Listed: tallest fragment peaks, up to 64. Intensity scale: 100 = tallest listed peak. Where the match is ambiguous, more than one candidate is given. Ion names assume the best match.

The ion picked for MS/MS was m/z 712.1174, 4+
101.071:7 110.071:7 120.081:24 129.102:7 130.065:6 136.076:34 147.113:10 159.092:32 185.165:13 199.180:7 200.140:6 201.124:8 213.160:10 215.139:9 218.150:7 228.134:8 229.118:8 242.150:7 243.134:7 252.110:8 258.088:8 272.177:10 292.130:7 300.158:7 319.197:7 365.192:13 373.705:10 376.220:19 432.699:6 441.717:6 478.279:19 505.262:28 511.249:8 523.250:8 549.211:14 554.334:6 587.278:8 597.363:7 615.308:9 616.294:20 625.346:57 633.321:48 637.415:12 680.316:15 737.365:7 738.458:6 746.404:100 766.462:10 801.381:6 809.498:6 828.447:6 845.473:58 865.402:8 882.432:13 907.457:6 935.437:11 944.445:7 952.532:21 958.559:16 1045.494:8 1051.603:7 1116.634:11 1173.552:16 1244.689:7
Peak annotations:
* 147.113 = y1
* 218.150 = y2
* 319.197 = y3
* 376.220 = y4
* 505.262 = y5
* 633.321 = y6
* 746.404 = y7
* 373.705 = y7++
* 845.473 = y8
* 958.559 = y9
* 1116.634 = y11
* 1244.689 = y13
* 252.110 = b3
* 365.192 = b4
* 478.279 = b5
* 625.346 = b6
* 882.432 = b8
* 441.717 = b8++
* 1045.494 = b9
* 523.250 = b9++
* 1173.552 = b10
* 587.278 = b10++
* 680.316 = b11++
* 801.381 = b13++
* 865.402 = b15++
* 944.445 = b17++
* 129.102 = y1-H2O
* 200.140 = y2-H2O
* 201.124 = y2-NH3
* 615.308 = y6-H2O
* 616.294 = y6-NH3
* 828.447 = y8-NH3
* 935.437 = b17-H2O++
* 185.165 = int LV-CO
* 213.160 = int LV
* 215.139 = int TL
* 242.150 = int LQ
* 243.134 = int LE
* 292.130 = int YQ
* 300.158 = int LEG
* 549.211 = int PC[Carbamidomethyl]YQ
* 101.071 = Q immonium
* 110.071 = H immonium
* 120.081 = F immonium
* 136.076 = Y immonium
* 159.092 = W immonium
Top hit: GGHLLFPC[Carbamidomethyl]YQWLEGAGTLVLQEGTAK
Estimated probability: 99%
Elemental formula: C130H197N33O37S; Share of listed intensity explained: 83%; Bond coverage: 19 of 25; From protein: Polyunsaturated fatty acid lipoxygenase ALOX15B (ALOX15B, O15296); Location: 99-124; Order not shown by the fragments: G1-H3, P7-C8, L12-E13, G14-A15, G16-T17

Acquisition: Derived from Homo sapiens. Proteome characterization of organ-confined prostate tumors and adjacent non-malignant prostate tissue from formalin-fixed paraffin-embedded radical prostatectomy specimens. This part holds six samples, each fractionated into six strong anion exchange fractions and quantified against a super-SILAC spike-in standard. Experimental condition: material: prostate tissue, FFPE radical prostatectomy; extract: whole cell protein extract, FASP digest; method: super-SILAC spike-in, SAX fractionation, Q Exactive. Protease used: trypsin. The experiment used HCD for fragmentation.